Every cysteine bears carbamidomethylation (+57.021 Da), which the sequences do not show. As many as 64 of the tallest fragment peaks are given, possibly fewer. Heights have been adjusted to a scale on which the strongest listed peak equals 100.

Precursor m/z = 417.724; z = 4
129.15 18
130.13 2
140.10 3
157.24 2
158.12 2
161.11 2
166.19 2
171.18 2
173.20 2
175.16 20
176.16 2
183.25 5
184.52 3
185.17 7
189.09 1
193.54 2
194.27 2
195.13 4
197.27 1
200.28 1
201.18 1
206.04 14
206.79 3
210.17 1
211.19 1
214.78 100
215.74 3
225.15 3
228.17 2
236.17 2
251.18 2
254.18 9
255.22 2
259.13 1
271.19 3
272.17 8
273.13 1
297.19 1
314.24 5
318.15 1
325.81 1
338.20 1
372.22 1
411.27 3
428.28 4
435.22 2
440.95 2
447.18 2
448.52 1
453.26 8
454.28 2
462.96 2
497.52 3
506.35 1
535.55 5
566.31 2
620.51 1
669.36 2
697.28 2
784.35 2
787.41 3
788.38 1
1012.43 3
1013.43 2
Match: no reliable match

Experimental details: Organism of origin: Homo sapiens. Conditions of this sample: strain: HEK293T; material: cell lysate, soluble fraction; genotype: overexpression of SFB-tagged TLK2 wild type; treatment: bait SFB-TLK2; time: 24 hours after transfection; medium: DMEM with 10% fetal bovine serum; extract: tandem affinity purification (streptavidin, S-protein). Instrument of acquisition: Orbitrap Fusion. Low-resolution MS/MS; allow 0.5 m/z on fragment masses.